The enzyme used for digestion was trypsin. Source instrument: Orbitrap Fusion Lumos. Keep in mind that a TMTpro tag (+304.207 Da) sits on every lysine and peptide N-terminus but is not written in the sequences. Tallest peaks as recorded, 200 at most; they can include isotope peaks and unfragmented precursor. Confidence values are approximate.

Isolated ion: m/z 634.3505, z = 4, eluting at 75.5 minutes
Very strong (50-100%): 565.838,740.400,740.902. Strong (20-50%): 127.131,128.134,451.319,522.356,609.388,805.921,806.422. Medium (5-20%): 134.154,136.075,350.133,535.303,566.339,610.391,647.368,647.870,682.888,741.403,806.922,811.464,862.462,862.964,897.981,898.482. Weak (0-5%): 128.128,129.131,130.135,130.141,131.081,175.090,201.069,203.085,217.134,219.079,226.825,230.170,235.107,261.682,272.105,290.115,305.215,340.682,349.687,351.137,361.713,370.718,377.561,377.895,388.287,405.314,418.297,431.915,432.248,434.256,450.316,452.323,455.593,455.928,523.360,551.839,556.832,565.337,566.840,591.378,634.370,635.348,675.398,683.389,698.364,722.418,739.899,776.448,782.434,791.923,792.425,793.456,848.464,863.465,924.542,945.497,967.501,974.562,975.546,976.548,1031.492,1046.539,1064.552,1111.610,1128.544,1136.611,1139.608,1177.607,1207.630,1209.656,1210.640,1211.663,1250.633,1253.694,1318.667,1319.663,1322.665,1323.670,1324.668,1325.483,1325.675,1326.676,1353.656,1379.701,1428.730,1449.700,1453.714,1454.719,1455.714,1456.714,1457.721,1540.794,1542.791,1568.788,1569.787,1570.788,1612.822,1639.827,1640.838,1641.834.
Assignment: ETYKYADMLAMSAK, high, 99%
Modified residues: only the fixed ones; Molecular formula: C95[13C]21H187N19[15N]6O32S2; Calculated monoisotopic mass: 2533.3742 Da; Backbone bonds with an ion: 13 of 13; Measured neutral mass: 2533.373 Da; Stretches of unproven order: none
Fragment assignments:
127.131 tag reporter
128.128 tag reporter
128.134 tag reporter
129.131 tag reporter
130.135 tag reporter
130.141 tag reporter
134.154 tag reporter
136.075 immonium Y
175.090 int(AM-CO)
201.069 int(MS-H2O)
203.085 int(AM)
219.079 int(MS)
235.107 int(YA)
261.682 y2++
272.105 int(AMS-H2O)
290.115 int(AMS)
305.215 cleaved tag
350.133 int(YAD)
351.137 int(YAD) 13C
361.713 y4-H2O++
370.718 y4++
434.256 b1
451.319 y1
452.323 y1 13C
522.356 y2
523.360 y2 13C
535.303 b2
556.832 b4-H2O++
565.838 b4++
566.339 b4++ 13C
566.840 b4++ 13C2
591.378 y3-H2O
609.388 y3
610.391 y3 13C
647.368 b5++
647.870 b5++ 13C
682.888 b6++
683.389 b6++ 13C
698.364 b3
722.418 y4-H2O
740.400 b7++
740.902 b7++ 13C
741.403 b7++ 13C2
782.434 int(KYAD)
793.456 y5-H2O
805.921 b8++
806.422 b8++ 13C
806.922 b8++ 13C2
811.464 y5
862.462 b9++
862.964 b9++ 13C
863.465 b9++ 13C2
897.981 b10++
898.482 b10++ 13C
924.542 y6
Probable second peptide in the scan: LQETPFGQLTYM[Oxidation]R (3+), giving b3 675.398, b4 776.448, y8 1031.492, y9 1128.544